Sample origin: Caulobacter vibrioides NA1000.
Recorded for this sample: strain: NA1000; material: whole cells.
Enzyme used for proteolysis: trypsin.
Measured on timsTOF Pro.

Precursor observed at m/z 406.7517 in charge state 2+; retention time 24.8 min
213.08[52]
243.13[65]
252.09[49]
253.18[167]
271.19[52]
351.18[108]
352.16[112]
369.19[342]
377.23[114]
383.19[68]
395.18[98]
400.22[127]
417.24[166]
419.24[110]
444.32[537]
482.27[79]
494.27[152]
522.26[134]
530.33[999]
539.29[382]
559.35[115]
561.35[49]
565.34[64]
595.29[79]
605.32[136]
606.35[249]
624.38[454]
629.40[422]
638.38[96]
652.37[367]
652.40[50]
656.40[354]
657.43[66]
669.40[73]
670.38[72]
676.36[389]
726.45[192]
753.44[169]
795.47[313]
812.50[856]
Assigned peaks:
* 351.18 = b3-H2O
* 352.16 = b3-NH3
* 369.19 = b3
* 444.32 = y4
* 559.35 = y5
* 638.38 = y6-H2O
* 656.40 = y6
* 812.50 = p
Proposed sequence: RPDLLAK (0.95)
Modifications: none | Molecular formula: C36H65N11O10 | Theoretical neutral mass: 811.4916 Da | Precursor error: -3.4 ppm | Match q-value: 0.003 | Taxon: Caulobacter vibrioides | Order not shown by the fragments: L4-K7